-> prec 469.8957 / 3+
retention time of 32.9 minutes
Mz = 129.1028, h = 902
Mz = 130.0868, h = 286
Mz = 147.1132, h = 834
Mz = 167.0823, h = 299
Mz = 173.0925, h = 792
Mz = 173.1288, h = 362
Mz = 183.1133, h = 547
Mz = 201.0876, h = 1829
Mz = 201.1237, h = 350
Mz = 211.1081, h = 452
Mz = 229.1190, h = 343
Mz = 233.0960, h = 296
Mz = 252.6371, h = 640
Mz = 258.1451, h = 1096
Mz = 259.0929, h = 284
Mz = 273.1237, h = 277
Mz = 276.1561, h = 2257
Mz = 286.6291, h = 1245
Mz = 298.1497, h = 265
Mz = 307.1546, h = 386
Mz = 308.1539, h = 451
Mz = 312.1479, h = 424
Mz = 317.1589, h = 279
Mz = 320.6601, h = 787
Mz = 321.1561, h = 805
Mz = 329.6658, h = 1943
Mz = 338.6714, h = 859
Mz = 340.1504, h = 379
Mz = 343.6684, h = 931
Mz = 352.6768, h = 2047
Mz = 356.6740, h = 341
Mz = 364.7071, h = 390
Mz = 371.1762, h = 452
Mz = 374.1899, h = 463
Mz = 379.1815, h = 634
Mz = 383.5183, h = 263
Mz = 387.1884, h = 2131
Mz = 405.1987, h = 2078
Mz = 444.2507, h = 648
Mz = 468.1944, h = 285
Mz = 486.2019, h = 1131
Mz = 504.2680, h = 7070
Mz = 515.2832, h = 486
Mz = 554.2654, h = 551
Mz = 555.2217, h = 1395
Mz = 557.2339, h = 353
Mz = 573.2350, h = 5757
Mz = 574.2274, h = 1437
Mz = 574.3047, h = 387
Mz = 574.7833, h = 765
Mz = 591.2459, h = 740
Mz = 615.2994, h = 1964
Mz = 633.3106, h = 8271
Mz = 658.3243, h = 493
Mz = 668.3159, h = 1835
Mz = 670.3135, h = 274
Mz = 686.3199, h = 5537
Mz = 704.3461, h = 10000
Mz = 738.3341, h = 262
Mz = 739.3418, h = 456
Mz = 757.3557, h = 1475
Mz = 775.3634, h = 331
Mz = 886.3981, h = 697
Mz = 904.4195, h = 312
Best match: EMKDSLAEVEEK - very high, 99%
Molecular formula: C58H98N14O24S | Calculated mass: 1406.6599 Da | Precursor mass error: +3.8 ppm | Share of listed intensity explained: 76% | Protein: Leucine-rich repeat flightless-interacting protein 1 (LRRFIP1, Q32MZ4) | Taxon: Homo sapiens | Precursor neutral mass: 1406.665 Da | Residues the ladder does not order: E1-S5
Annotated peaks: 129.1028 y1-H2O | 130.0868 y1-NH3 | 147.1132 y1 | 173.0925 internal AE-CO | 173.1288 internal SL-CO | 183.1133 internal SL-H2O | 201.0876 internal AE | 201.1237 internal SL | 211.1081 internal EV-H2O | 229.1190 internal EV | 233.0960 a2 | 252.6371 y4++ | 258.1451 y2-H2O | 259.0929 internal EE | 276.1561 y2 | 308.1539 y5-H2O++ | 317.1589 y5++ | 352.6768 y6++ | 371.1762 b3-H2O | 379.1815 b7-H2O++ | 387.1884 y3-H2O | 405.1987 y3 | 486.2019 b4-H2O | 504.2680 y4 | 573.2350 b5-H2O | 591.2459 b5 | 615.2994 y5-H2O | 633.3106 y5 | 686.3199 b6-H2O | 704.3461 y6 | 757.3557 b7-H2O | 775.3634 b7 | 886.3981 b8-H2O

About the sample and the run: The analysed material came from Homo sapiens. Proteins were cut into peptides with trypsin. Fragmentation type: HCD.